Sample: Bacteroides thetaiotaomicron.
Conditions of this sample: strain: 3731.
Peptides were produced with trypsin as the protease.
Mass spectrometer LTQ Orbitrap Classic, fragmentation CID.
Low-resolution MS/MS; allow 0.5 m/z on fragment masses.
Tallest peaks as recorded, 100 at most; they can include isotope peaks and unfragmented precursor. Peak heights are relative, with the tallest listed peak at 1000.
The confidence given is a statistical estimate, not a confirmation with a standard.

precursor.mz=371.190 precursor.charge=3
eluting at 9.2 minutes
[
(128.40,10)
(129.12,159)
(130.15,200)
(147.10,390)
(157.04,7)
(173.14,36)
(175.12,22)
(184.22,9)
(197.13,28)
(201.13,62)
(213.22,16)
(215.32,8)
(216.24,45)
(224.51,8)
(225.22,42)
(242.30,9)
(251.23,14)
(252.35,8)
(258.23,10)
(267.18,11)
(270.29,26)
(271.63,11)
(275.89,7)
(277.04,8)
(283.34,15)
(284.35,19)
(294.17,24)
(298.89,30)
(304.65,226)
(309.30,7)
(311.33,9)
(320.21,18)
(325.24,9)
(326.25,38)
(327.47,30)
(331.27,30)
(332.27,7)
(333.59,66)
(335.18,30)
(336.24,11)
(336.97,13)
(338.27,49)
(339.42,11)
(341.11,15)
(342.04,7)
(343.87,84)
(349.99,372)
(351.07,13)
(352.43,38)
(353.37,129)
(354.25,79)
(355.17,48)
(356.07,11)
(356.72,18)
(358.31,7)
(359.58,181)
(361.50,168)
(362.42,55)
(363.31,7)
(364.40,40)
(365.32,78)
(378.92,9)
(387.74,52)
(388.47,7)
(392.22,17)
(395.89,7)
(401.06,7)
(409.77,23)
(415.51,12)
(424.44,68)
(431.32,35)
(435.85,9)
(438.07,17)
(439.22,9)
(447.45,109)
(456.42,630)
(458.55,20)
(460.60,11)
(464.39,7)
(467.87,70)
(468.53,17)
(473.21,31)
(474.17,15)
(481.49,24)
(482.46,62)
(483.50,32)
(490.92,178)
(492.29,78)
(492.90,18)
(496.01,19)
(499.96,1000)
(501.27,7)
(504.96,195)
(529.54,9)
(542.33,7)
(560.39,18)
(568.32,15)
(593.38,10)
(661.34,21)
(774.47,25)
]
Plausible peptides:
1. ISHLTEHM[+15.9949]K, near certain
Elemental formula: C47H78N14O15S | Calculated monoisotopic mass: 1110.5492 Da | Matched intensity: 54% | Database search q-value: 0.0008 | Protein: Small ribosomal subunit protein uS15 (rpsO, Q8A418) | Location: 36-44 | Species: Bacteroides thetaiotaomicron | Residues whose order the peaks leave open: T5-E6
Ion assignments: 147.10 y1 | 294.17 y2 | 431.32 y3 | 661.34 y5 | 331.27 y5(2+) | 774.47 y6 | 387.74 y6(2+) | 456.42 y7(2+) | 304.65 y7(3+) | 499.96 y8(2+) | 201.13 b2 | 338.27 b3 | 409.77 b7(2+) | 129.12 y1-H2O | 130.15 y1-NH3 | 447.45 y7-H2O(2+) | 490.92 y8-H2O(2+) | 173.14 a2